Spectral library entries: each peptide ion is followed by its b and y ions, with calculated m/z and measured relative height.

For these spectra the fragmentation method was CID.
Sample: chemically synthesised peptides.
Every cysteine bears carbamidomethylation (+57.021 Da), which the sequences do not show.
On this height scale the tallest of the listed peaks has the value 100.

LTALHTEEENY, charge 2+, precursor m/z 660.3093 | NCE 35
215.139|4 (b2)
286.176|1 (b3)
296.124|23 (y2)
319.187|1 (b6^2+)
399.260|2 (b4)
425.167|8 (y3)
448.230|2 (b8^2+)
461.183|1 (y7^2+)
512.751|18 (b9^2+)
536.319|17 (b5)
553.243|3 (y9^2+)
554.209|8 (y4)
569.772|100 (b10^2+)
603.767|3 (y10^2+)
683.252|1 (y5)
766.409|20 (b7)
784.300|7 (y6)
895.452|38 (b8)
921.358|7 (y7)
1024.495|62 (b9)
1034.443|3 (y8)
1105.480|12 (y9)
1138.537|24 (b10)
1206.527|1 (y10)

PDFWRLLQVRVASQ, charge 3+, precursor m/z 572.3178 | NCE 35
213.087|9 (b2)
234.108|6 (y2)
305.146|1 (y3)
330.195|1 (y6^2+)
351.672|3 (b5^2+)
360.155|4 (b3)
394.225|2 (y7^2+)
404.214|1 (y4)
408.214|6 (b6^2+)
450.767|16 (y8^2+)
464.756|10 (b7^2+)
507.309|1 (y9^2+)
528.785|12 (b8^2+)
546.235|2 (b4)
560.315|17 (y5)
578.319|1 (b9^2+)
585.359|8 (y10^2+)
656.370|7 (b10^2+)
659.383|10 (y6)
678.399|14 (y11^2+)
702.336|2 (b5)
705.904|7 (b11^2+)
741.422|31 (b12^2+)
751.933|100 (y12^2+)
784.938|47 (b13^2+)
787.442|18 (y7)
809.447|32 (y13^2+)
815.420|6 (b6)
900.526|1 (y8)
928.504|3 (b7)
1013.610|1 (y9)
1056.562|1 (b8)
1155.631|1 (b9)

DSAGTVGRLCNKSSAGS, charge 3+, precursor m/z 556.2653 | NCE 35
163.071|1 (y2)
203.066|15 (b2)
234.108|1 (y3)
268.637|1 (y6^2+)
274.103|5 (b3)
321.140|1 (y4)
325.659|1 (y7^2+)
331.125|6 (b4)
372.685|2 (b8^2+)
405.674|3 (y8^2+)
408.173|3 (y5)
429.227|4 (b9^2+)
432.173|13 (b5)
462.216|4 (y9^2+)
509.243|18 (b10^2+)
531.241|35 (b6)
540.267|22 (y10^2+)
566.264|3 (b11^2+)
568.777|66 (y11^2+)
588.262|5 (b7)
618.312|56 (y12^2+)
630.312|10 (b12^2+)
650.310|13 (y7)
668.836|39 (y13^2+)
697.346|100 (y14^2+)
717.344|14 (b14^2+)
732.865|66 (y15^2+)
744.363|6 (b8)
752.862|18 (b15^2+)
776.381|3 (y16^2+)
781.373|48 (b16^2+)
810.341|6 (y8)
857.448|2 (b9)
923.425|3 (y9)
1017.478|1 (b10)
1079.526|1 (y10)
1131.521|1 (b11)
1136.548|1 (y11)

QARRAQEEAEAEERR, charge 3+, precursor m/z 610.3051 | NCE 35
175.119|7 (y1)
200.103|1 (b2)
230.635|1 (y3^2+)
256.656|1 (b4^2+)
292.175|1 (b5^2+)
295.156|1 (y4^2+)
330.675|2 (y5^2+)
331.220|9 (y2)
356.204|3 (b3)
395.196|1 (y6^2+)
420.725|11 (b7^2+)
430.715|5 (y7^2+)
460.263|6 (y3)
485.247|13 (b8^2+)
495.236|5 (y8^2+)
512.305|2 (b4)
520.765|2 (b9^2+)
583.342|1 (b5)
585.286|22 (b10^2+)
589.305|3 (y4)
620.805|4 (b11^2+)
659.305|5 (y11^2+)
660.342|5 (y5)
685.326|24 (b12^2+)
711.401|1 (b6)
737.356|3 (y12^2+)
749.848|33 (b13^2+)
789.385|4 (y6)
815.406|2 (y13^2+)
827.898|100 (b14^2+)
840.443|3 (b7)
860.422|3 (y7)
969.486|1 (b8)
989.465|2 (y8)
1040.523|1 (b9)
1118.507|1 (y9)
1169.566|1 (b10)
1240.603|1 (b11)
1246.566|1 (y10)
1317.603|1 (y11)
1369.646|1 (b12)
1473.704|1 (y12)
1498.688|1 (b13)

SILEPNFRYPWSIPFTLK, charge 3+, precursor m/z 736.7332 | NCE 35
254.660|1 (y4^2+)
260.197|1 (y2)
303.186|1 (y5^2+)
314.207|3 (b3)
361.245|1 (y3)
403.245|1 (y7^2+)
443.250|6 (b4)
479.261|1 (b8^2+)
496.284|1 (y8^2+)
508.313|1 (y4)
540.303|1 (b5)
544.811|3 (y9^2+)
560.793|2 (b9^2+)
605.366|3 (y5)
609.319|1 (b10^2+)
626.342|1 (y10^2+)
654.346|1 (b6)
702.359|1 (b11^2+)
704.393|2 (y11^2+)
718.450|2 (y6)
745.875|1 (b12^2+)
777.927|1 (y12^2+)
801.414|1 (b7)
802.417|2 (b13^2+)
805.482|3 (y7)
834.948|1 (y13^2+)
850.943|1 (b14^2+)
883.475|100 (y14^2+)
924.478|1 (b15^2+)
947.996|23 (y15^2+)
957.515|1 (b8)
975.001|1 (b16^2+)
991.561|1 (y8)
1004.538|52 (y16^2+)
1031.543|1 (b17^2+)
1061.080|1 (y17^2+)
1088.614|2 (y9)
1120.579|1 (b9)
1217.631|1 (b10)
1251.677|1 (y10)
1403.711|1 (b11)
1407.778|1 (y11)
1490.743|1 (b12)
1603.827|1 (b13)
1894.985|1 (y15)

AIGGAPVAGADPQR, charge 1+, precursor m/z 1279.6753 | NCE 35
400.230|100 (y3)
467.261|1 (b6)
515.257|1 (y4)
566.330|1 (b7)
586.294|1 (y5)
637.367|2 (b8)
643.316|1 (y6)
694.388|1 (b9)
714.353|3 (y7)
765.425|2 (b10)
813.421|1 (y8)
880.452|5 (b11)
910.474|5 (y9)
981.511|3 (y10)
1038.533|4 (y11)
1095.554|5 (y12)
1105.564|3 (b13)
1208.638|1 (y13)

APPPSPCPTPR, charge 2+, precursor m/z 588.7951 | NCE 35
169.097|1 (b2)
175.119|1 (y1)
266.150|2 (b3)
272.172|1 (y2)
363.203|1 (b4)
364.181|1 (y6^2+)
373.219|1 (y3)
407.697|1 (y7^2+)
450.235|2 (b5)
456.224|2 (y8^2+)
470.272|1 (y4)
504.750|100 (y9^2+)
547.287|1 (b6)
553.277|26 (y10^2+)
630.303|1 (y5)
707.318|1 (b7)
727.356|4 (y6)
804.371|1 (b8)
814.388|1 (y7)
905.419|1 (b9)
911.440|11 (y8)
1002.471|1 (b10)
1008.493|38 (y9)
1105.546|1 (y10)

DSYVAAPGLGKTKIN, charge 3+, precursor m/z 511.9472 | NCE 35
203.066|4 (b2)
238.147|1 (y4^2+)
246.145|1 (y2)
302.195|1 (y5^2+)
330.706|1 (y6^2+)
366.130|11 (b3)
374.240|4 (y3)
387.248|1 (y7^2+)
464.285|7 (y9^2+)
465.198|30 (b4)
475.287|1 (y4)
499.803|31 (y10^2+)
530.277|1 (b11^2+)
535.322|100 (y11^2+)
536.235|80 (b5)
580.801|4 (b12^2+)
584.856|61 (y12^2+)
603.382|1 (y5)
607.272|2 (b6)
644.848|9 (b13^2+)
660.404|1 (y6)
666.388|49 (y13^2+)
701.390|48 (b14^2+)
704.325|1 (b7)
761.346|1 (b8)
773.488|1 (y7)
830.509|1 (y8)
874.430|1 (b9)
927.562|1 (y9)
1160.595|1 (b12)

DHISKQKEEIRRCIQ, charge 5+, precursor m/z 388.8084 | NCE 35
127.050|1 (b2^2+)
147.076|8 (y1)
183.592|1 (b3^2+)
194.440|1 (b5^3+)
227.108|2 (b4^2+)
237.126|2 (b6^3+)
244.803|1 (y5^3+)
253.093|41 (b2)
260.160|2 (y2)
279.824|6 (b7^3+)
282.497|3 (y6^3+)
288.650|1 (y4^2+)
291.156|3 (b5^2+)
322.838|10 (b8^3+)
325.512|3 (y7^3+)
365.852|100 (b9^3+)
366.177|100 (b3)
368.526|24 (y8^3+)
411.224|10 (y9^3+)
419.233|21 (b7^2+)
423.242|73 (y6^2+)
453.209|37 (b4)
453.910|87 (y10^3+)
455.581|5 (b11^3+)
487.764|38 (y7^2+)
496.609|6 (y11^3+)
507.615|1 (b12^3+)
525.619|22 (y12^3+)
548.275|13 (b9^2+)
552.285|20 (y8^2+)
560.958|6 (b13^3+)
563.314|3 (y13^3+)
576.292|1 (y4)
581.304|5 (b5)
598.653|4 (b14^3+)
604.817|1 (b10^2+)
609.000|2 (y14^3+)
616.332|4 (y9^2+)
680.362|4 (y10^2+)
709.363|1 (b6)
732.393|1 (y5)
744.409|1 (y11^2+)
844.467|1 (y13^2+)
845.477|1 (y6)

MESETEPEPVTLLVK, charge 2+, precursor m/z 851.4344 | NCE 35
246.181|1 (y2)
261.090|2 (b2)
348.122|2 (b3)
359.265|2 (y3)
385.263|1 (y7^2+)
472.349|1 (y4)
477.165|3 (b4)
573.397|3 (y5)
578.213|3 (b5)
613.356|1 (y11^2+)
672.465|2 (y6)
677.877|1 (y12^2+)
707.255|21 (b6)
721.393|2 (y13^2+)
769.518|7 (y7)
804.308|1 (b7)
898.561|2 (y8)
933.351|2 (b8)
995.614|100 (y9)
1030.403|1 (b9)
1124.656|17 (y10)
1129.472|2 (b10)
1225.704|13 (y11)
1230.519|1 (b11)
1343.604|2 (b12)
1354.746|2 (y12)
1441.778|3 (y13)
1456.688|1 (b13)
1555.756|2 (b14)
1570.821|1 (y14)